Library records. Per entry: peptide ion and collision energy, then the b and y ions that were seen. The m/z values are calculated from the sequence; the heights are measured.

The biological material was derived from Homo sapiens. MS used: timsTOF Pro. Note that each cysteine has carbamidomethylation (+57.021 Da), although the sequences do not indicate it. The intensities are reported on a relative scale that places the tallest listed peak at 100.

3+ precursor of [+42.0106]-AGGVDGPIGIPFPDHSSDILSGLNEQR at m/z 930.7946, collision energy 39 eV
<pre>
228.10/48 = b3
327.17/48 = b4
330.18/65 = y5 2+
442.19/75 = b5
499.21/42 = b6
546.26/39 = y4
596.27/39 = b7
709.35/48 = b8
716.37/34 = y6
766.37/19 = b9
803.40/58 = y7
834.40/44 = y15 2+
879.46/28 = b10
907.94/12 = y16 2+
916.48/27 = y8
937.95/32 = b19 2+
956.46/100 = y17 2+
1013.01/63 = y18 2+
1029.57/18 = y9
1041.52/53 = y19 2+
1098.06/13 = y20 2+
1146.58/44 = y21 2+
1175.10/47 = y22 2+
1231.63/17 = y11
1232.61/34 = y23 2+
1455.72/41 = y13
</pre>

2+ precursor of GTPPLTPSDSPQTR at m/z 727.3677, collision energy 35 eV
<pre>
466.27/69 = b5
501.28/50 = y4
567.31/100 = b6
588.31/55 = y5
703.34/77 = y6
790.37/24 = y7
887.42/74 = y8
953.46/18 = b10
988.47/45 = y9
1101.55/35 = y10
1198.61/22 = y11
</pre>

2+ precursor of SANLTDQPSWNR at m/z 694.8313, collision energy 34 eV
<pre>
273.12/74 = b3
289.16/38 = y2
386.20/75 = b4
475.24/48 = y3
487.25/44 = b5
602.28/59 = b6
659.33/58 = y5
730.34/31 = b7
787.38/100 = y6
902.41/38 = y7
914.42/89 = b9
1003.46/57 = y8
1100.50/57 = b10
1116.54/44 = y9
</pre>

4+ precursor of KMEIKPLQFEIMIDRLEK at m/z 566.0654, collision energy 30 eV
<pre>
260.14/25 = b2
276.16/67 = y2
387.23/100 = y6 2+
389.19/30 = b3
420.75/85 = b7 2+
452.75/68 = y7 2+
484.78/65 = b8 2+
502.27/35 = b4
509.29/56 = y8 2+
545.34/72 = y4
558.32/30 = b9 2+
573.81/54 = y9 2+
622.84/57 = b10 2+
630.36/48 = b5
647.35/82 = y10 2+
660.37/37 = y5
679.38/56 = b11 2+
727.42/16 = b6
767.92/57 = y12 2+
773.45/31 = y6
816.44/43 = y13 2+
880.49/40 = y14 2+
904.49/17 = y7
968.56/17 = b8
1017.58/32 = y8
1293.69/52 = y10
</pre>

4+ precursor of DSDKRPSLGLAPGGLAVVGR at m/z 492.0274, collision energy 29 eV
<pre>
331.21/72 = y3
393.69/29 = b7 2+
413.25/45 = y9 2+
430.28/99 = y4
478.74/40 = b9 2+
501.31/100 = y5
535.29/36 = b10 2+
570.80/47 = b11 2+
602.29/29 = b5
614.40/15 = y6
619.33/21 = b12 2+
647.84/20 = b13 2+
671.42/52 = y7
676.35/22 = b14 2+
699.34/25 = b6
728.44/38 = y8
768.41/43 = b16 2+
786.37/24 = b7
824.50/19 = y17 2+
956.48/14 = b9
1069.56/15 = b10
1140.60/36 = b11
1351.70/3 = b14
</pre>

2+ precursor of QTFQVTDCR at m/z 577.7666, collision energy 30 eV
<pre>
335.15/59 = y2
377.18/64 = b3
450.18/45 = y3
551.22/100 = y4
650.29/91 = y5
705.36/31 = b6
778.35/84 = y6
925.42/46 = y7
1026.47/60 = y8
</pre>

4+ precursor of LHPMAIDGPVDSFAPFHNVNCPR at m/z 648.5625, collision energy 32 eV
<pre>
251.15/45 = b2
272.17/45 = y2
323.16/41 = y5 2+
332.19/62 = b6 2+
348.20/38 = b3
380.18/23 = y6 2+
389.70/51 = b7 2+
418.21/34 = b8 2+
432.20/27 = y3
448.71/56 = y7 2+
479.24/23 = b4
522.25/30 = y8 2+
546.25/40 = y4
550.28/80 = b5
570.77/100 = y9 2+
606.29/29 = y10 2+
645.31/35 = y5
663.36/39 = b6
690.83/23 = b13 2+
723.34/36 = y12 2+
759.36/36 = y6
778.39/25 = b7
780.85/37 = y13 2+
830.39/37 = y14 2+
835.41/41 = b8
878.91/49 = y15 2+
896.42/35 = y7
932.47/37 = b9
964.94/32 = y17 2+
1021.48/17 = y18 2+
1043.48/32 = y8
1140.54/4 = y9
1211.57/41 = y10
</pre>

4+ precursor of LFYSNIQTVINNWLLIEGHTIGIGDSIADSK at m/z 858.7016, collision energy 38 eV
<pre>
420.21/40 = y4
533.29/40 = y5
620.32/100 = y6
735.35/69 = y7
738.38/60 = b6
792.37/59 = y8
863.45/41 = y17 2+
866.44/7 = b7
962.48/38 = y10
1070.06/26 = y20 2+
1075.56/63 = y11
1176.61/31 = y12
1183.62/63 = y22 2+
1313.67/55 = y13
</pre>